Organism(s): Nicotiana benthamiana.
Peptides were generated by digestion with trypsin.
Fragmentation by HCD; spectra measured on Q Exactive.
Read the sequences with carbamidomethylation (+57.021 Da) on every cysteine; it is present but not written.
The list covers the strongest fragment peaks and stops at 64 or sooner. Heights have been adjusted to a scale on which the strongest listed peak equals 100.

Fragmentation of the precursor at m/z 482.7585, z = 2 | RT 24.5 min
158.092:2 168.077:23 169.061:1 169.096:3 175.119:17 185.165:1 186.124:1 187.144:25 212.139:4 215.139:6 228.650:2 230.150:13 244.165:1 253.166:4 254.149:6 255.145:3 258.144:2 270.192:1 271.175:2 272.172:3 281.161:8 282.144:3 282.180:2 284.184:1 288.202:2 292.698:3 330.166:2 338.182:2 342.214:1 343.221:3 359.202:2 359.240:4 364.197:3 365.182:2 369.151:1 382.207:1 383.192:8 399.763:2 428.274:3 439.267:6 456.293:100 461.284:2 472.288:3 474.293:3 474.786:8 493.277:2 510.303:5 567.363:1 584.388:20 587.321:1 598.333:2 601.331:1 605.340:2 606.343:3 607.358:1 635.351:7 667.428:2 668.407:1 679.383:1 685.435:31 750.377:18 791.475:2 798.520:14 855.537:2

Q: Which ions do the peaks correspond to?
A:
158.092  y1-NH3
175.119  y1
187.144  a2
215.139  b2
255.145  y2-NH3
272.172  y2
330.166  b3
359.202  y3
472.288  y4
635.351  y5
750.377  y6

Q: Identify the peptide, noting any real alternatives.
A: TLDYLSPR
Certainty: 99%

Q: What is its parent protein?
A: Subtilisin-like protease SBT5.3 (LOC104248828, A0A1U7YW89, Nicotiana sylvestris), residues 210 to 217; number of other genes with the same peptide: 2.

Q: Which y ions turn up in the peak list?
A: y1, y2, y3, y4, y5 and y6.